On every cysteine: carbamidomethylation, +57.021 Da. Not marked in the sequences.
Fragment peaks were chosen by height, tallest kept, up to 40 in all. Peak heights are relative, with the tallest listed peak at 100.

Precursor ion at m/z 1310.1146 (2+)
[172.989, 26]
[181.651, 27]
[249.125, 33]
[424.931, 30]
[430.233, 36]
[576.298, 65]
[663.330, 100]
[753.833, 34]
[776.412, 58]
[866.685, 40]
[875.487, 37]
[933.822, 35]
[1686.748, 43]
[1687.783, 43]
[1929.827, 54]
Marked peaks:
* 576.298 = y5
* 663.330 = y6 +S
* 776.412 = y7 +L
* 875.487 = y8 +V
* 1686.748 = y15
* 1929.827 = y17 +DQ
* 249.125 = b2 +FT
Suggested sequence: FTSQLLDQGTSQCYDVLSSDVQK
Match probability: 0.90
Lower-ranked matches: n/a
PTMs: only the fixed ones
Monoisotopic mass: 2618.2170 Da
Precursor error: -0.9 ppm
Bonds covered: 7 of 22
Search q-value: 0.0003
Protein match: Dihydroxyacetone phosphate acyltransferase (GNPAT, O15228)
Location: 607-629
Species: Homo sapiens

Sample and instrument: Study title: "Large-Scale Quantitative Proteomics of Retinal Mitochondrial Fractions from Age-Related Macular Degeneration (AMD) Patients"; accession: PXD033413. The sample under study is from Homo sapiens. Sample conditions: material: retinal pigment epithelium, organelle-enriched fraction; clinical group: no AMD (Minnesota Grading System stage 1). Digestion: trypsin. The instrument used was Orbitrap Fusion Lumos.